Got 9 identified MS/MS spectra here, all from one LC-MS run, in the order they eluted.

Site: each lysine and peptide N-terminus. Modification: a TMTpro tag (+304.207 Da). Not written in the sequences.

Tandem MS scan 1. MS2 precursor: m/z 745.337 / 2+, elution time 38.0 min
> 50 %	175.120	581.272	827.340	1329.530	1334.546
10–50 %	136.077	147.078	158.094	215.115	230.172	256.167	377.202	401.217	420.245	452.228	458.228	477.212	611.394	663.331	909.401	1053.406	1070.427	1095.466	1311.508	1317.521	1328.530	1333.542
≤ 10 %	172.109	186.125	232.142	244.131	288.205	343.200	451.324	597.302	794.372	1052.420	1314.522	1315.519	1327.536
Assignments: imm Y at 136.077; y1-NH3 at 158.094; y1 at 175.120; y2-NH3 at 215.115; y2 at 232.142; b1 at 420.245; y4 at 452.228; y5 at 581.272; b3 at 663.331; b4 at 794.372; y7 at 827.340; b5 at 909.401; y9-H2O at 1052.420; y9-NH3 at 1053.406; y9 at 1070.427; b7 at 1095.466
First choice: DQDMDEGYGR [confident]
Observed mass: 1488.659 Da; Order not shown by the fragments: Q2-D3

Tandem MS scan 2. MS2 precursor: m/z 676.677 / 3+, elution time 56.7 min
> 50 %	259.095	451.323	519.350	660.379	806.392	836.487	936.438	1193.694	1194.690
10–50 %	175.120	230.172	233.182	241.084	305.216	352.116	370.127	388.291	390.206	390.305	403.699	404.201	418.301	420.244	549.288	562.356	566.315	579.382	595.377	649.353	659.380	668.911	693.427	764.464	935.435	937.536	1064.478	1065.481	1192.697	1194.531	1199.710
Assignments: tag ion at 305.216; b1 at 420.244; y1 at 451.323; b2 at 549.288; y2-NH3 at 562.356; y2 at 579.382; a3 at 649.353; y3 at 693.427; y4 at 764.464; b4 at 806.392; b5 at 935.435; b6 at 1064.478; b6 iso1 at 1065.481
First choice: DEQEEEEAANQK [confident]
Observed mass: 2027.009 Da; Order not shown by the fragments: Q3-E4, E7-A8

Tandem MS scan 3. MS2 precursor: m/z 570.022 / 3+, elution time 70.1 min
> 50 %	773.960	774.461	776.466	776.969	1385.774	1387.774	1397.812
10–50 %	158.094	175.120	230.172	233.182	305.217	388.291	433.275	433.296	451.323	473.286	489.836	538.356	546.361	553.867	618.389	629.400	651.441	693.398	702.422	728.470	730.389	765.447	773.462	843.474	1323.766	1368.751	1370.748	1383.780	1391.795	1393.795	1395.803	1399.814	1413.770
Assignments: y1-NH3 at 158.094; y1 at 175.120; tag ion at 305.217; b1 at 433.275; b2 2+ at 433.296; y4 at 473.286; b3 2+ at 489.836; b4 2+ at 553.867; b5 2+ at 618.389; y6 at 730.389; y7 at 843.474
First choice: QKLQELQGR [confident]
Observed mass: 1707.044 Da; Order not shown by the fragments: L6-G8

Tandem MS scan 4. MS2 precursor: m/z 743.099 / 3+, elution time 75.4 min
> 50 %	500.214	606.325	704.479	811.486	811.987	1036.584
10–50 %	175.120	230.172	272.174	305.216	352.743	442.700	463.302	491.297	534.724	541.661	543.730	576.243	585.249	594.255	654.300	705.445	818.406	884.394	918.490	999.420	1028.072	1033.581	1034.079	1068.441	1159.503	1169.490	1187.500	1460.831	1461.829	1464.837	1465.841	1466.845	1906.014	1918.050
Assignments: y1 at 175.120; y2 at 272.174; tag ion at 305.216; y3 2+ at 352.743; a1 at 463.302; b1 at 491.297; b2 at 606.325; y3 at 704.479; y7 2+ at 705.445; y9 2+ at 811.486; y9 2+ iso1 at 811.987; b4 at 818.406; internal-PDKTGD at 918.490
First choice: WDPDKTGDKPR [confident]
Observed mass: 2226.275 Da; Order not shown by the fragments: P3-D4, K5-D8

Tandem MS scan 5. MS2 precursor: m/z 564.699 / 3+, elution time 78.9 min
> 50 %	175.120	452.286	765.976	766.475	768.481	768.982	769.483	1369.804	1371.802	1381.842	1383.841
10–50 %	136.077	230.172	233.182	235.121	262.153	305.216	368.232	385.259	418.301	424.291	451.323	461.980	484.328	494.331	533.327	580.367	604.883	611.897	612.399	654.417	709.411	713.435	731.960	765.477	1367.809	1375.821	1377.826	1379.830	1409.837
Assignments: y1 at 175.120; tag ion at 305.216; y3-NH3 at 368.232; y3 at 385.259; b1 at 418.301; y4 at 484.328; b5 2+ at 604.883; b6 2+ at 654.417; y6 at 713.435
First choice: IKEQTVPIR [confident]
Observed mass: 1691.075 Da; Order not shown by the fragments: K2-E3, Q4-T5, P7-I8

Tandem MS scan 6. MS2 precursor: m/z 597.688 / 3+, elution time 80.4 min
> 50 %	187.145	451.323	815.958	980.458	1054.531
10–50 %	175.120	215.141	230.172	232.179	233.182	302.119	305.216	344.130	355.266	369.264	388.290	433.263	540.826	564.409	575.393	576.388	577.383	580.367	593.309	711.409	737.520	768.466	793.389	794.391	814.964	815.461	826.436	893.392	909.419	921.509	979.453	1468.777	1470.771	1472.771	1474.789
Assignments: tag ion at 305.216; internal-PMD at 344.130; b1 2+ at 369.264; y1 at 451.323; b4 2+ at 540.826; y2 at 580.367; y3 at 711.409; b1 at 737.520; y4 at 826.436; y6 at 1054.531
First choice: KPMDMEK [confident]
Observed mass: 1790.042 Da; Order not shown by the fragments: P2-M3

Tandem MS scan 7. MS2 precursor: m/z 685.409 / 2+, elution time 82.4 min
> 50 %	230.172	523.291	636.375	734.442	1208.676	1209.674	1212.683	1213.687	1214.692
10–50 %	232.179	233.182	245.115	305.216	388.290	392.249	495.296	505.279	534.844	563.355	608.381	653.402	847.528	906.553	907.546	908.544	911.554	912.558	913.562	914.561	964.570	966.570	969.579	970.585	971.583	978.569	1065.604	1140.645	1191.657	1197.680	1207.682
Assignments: y2 at 245.115; tag ion at 305.216; b1 at 392.249; a2 at 495.296; b2-H2O at 505.279; b2 at 523.291; b4 2+ at 534.844; b5 2+ at 563.355; a3 at 608.381; b3 at 636.375; y4 at 734.442; y5 at 847.528; y6 at 978.569
First choice: SMLKGPE [fairly confident]
Observed mass: 1368.803 Da; Order not shown by the fragments: P6-E7

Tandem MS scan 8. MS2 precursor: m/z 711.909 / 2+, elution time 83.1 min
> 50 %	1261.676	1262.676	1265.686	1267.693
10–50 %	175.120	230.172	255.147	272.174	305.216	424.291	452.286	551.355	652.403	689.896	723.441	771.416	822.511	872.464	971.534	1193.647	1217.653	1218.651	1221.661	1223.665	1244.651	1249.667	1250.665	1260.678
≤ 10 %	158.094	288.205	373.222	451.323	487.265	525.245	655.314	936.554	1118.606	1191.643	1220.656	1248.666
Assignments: y1-NH3 at 158.094; y1 at 175.120; y2-NH3 at 255.147; y2 at 272.174; tag ion at 305.216; y3 at 373.222; a1 at 424.291; b1 at 452.286; y4 at 487.265; b2 at 551.355; b3 at 652.403; b4 at 723.441; y7 at 771.416; b5 at 822.511; y8 at 872.464; b6 at 936.554; y9 at 971.534
First choice: FVTAVNNTPR [confident]
Observed mass: 1421.803 Da; Order not shown by the fragments: none

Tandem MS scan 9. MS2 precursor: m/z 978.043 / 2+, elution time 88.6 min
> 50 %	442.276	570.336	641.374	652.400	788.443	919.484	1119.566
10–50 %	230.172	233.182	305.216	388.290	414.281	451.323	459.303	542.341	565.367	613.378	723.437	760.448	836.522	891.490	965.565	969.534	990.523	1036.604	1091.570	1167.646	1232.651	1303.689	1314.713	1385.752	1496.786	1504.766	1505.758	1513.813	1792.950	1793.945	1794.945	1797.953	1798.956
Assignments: tag ion at 305.216; a1 at 414.281; b1 at 442.276; y1 at 451.323; a2 at 542.341; y2 at 565.367; b2 at 570.336; a3 at 613.378; b3 at 641.374; y3 at 652.400; y4 at 723.437; a4 at 760.448; b4 at 788.443; y5 at 836.522; a5 at 891.490; b5 at 919.484; y6 at 965.565; prec-NH3 2+ at 969.534; b6 at 990.523; y7 at 1036.604; a7 at 1091.570; b7 at 1119.566; y8 at 1167.646; b8 at 1232.651; b9 at 1303.689; y9 at 1314.713; y10 at 1385.752; y11-NH3 at 1496.786; b11 at 1504.766; b11 iso1 at 1505.758; y11 at 1513.813
First choice: HQAFMAELASNK [confident]
Observed mass: 1954.071 Da; Order not shown by the fragments: none

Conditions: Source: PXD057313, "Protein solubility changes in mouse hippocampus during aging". The sample comes from Mus musculus. Sample conditions: run type: fraction series; material: hippocampus; fraction: 9. Digested with trypsin. Acquired on Orbitrap Exploris 480 with HCD.